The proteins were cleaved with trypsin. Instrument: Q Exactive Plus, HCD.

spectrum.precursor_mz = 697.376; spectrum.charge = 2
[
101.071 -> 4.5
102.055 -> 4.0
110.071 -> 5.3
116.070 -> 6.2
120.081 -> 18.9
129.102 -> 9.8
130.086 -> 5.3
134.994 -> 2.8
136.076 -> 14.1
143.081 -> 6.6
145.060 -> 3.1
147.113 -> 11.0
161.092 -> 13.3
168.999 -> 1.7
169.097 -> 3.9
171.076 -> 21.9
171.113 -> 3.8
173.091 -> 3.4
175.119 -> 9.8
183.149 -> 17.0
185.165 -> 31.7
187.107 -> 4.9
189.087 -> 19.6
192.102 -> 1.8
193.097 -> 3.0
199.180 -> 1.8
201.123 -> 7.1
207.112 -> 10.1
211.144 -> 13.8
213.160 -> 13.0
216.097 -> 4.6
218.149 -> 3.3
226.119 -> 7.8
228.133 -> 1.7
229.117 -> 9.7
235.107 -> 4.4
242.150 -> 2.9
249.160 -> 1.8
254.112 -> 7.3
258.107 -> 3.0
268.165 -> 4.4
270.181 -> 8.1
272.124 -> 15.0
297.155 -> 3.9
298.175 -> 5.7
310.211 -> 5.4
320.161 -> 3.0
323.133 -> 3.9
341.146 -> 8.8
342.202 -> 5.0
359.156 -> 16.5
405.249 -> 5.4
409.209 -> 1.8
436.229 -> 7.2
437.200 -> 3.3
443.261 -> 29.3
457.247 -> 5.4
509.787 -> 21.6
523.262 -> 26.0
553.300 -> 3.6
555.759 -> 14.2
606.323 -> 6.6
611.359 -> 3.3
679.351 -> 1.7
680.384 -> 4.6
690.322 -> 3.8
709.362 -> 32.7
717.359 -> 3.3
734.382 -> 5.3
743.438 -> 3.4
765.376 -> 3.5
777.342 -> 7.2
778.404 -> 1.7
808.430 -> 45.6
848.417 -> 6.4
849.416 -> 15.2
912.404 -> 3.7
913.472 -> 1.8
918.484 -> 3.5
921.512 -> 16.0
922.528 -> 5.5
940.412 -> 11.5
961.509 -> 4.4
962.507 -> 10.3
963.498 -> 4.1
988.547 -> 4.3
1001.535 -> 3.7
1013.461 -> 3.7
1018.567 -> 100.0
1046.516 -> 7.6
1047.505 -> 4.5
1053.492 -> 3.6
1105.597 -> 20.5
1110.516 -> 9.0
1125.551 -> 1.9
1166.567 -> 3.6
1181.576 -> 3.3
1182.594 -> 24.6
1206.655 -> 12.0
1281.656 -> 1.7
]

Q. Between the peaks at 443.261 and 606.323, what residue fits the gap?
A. Observed 163.062, residue mass 163.063, matched to tyrosine (Y).

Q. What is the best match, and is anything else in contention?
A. IVGYLNQYPQAK
ID confidence: 99%

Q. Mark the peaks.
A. immonium Q = 101.071; y1-H2O = 129.102; y1-NH3 = 130.086; immonium Y = 136.076; y1 = 147.113; a2 = 185.165; y2-NH3 = 201.123; b2 = 213.160; y2 = 218.149; b3 = 270.181; y4 = 443.261; y5 = 606.323; y6-NH3 = 717.359; y6 = 734.382; y7 = 848.417; y8 = 961.509

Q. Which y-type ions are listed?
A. y1, y2, y4, y5, y6, y7 and y8.

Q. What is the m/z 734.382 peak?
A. The ion observed at m/z 734.382 is y6. It represents the last 6 residues (QYPQAK), charge 1+.

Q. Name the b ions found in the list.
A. b2 and b3.

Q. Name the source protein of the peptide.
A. Outer membrane protein OmpA (VC_2213, H9L4R9), residues 230 to 241.